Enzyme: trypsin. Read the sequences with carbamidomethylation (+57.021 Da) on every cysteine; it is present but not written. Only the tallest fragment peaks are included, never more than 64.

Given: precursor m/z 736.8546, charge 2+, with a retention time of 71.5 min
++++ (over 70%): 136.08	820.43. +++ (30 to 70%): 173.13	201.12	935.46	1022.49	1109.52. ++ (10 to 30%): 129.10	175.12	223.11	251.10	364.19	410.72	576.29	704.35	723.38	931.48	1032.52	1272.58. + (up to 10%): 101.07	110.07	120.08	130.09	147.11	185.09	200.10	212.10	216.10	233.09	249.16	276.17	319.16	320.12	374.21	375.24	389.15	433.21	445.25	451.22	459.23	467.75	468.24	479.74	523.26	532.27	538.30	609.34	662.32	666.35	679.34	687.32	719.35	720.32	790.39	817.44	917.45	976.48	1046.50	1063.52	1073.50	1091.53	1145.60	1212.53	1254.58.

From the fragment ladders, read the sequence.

The precursor at m/z 736.8546 with charge 2+ has a neutral mass of 1471.695 Da.

For the y series, read from the C-terminus and start from water plus a proton (19.018):
y1 175.12: +156.10 = R
y2 276.17: +101.05 = T
y3 375.24: +99.07 = V
y4 538.30: +163.06 = Y
y5 609.34: +71.04 = A
y6 666.35: +57.01 = G
y7 723.38: +57.03 = G
y8 820.43: +97.05 = P
y9 935.46: +115.03 = perhaps D
y10 1022.49: +87.03 = S
y11 1109.52: +87.03 = S
y12 1272.58: +163.06 = Y
From the last y ion up to MH+: 200.12 = possibly L/I + S, or T + V (order not shown)

b series, N-terminal end first, starting from the mass of a proton (1.007):
b2 201.12: +200.11 = possibly L/I + S, or T + V (order not shown)
b3 364.19: +163.07 = Y
b4 451.22: +87.03 = S

So far the sequence reads (200.11 Da)YSS(115.03 Da)PGGAYVTR, with masses in place of the unread parts.

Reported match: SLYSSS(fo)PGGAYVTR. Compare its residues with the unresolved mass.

The gap of 200.11 is SL, calculated 200.116.
The gap of 115.03 is S(fo), calculated 115.027.
Peptide mass: 1471.694 Da (calculated).

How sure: 90%
Marked peaks: y1 at 175.12; y2 at 276.17; y3 at 375.24; y4 at 538.30; y5 at 609.34; y6 at 666.35; y7 at 723.38; y8 at 820.43; y8++ at 410.72; y9 at 935.46; y10 at 1022.49; y11 at 1109.52; y12 at 1272.58; b2 at 201.12; b3 at 364.19; b4 at 451.22; y9-H2O at 917.45; y9-H2O++ at 459.23; y12-H2O at 1254.58; b4-H2O at 433.21; a2 at 173.13; PGG internal at 212.10; YS-CO internal at 223.11; YS-H2O internal at 233.09; YS internal at 251.10; Y immonium at 136.08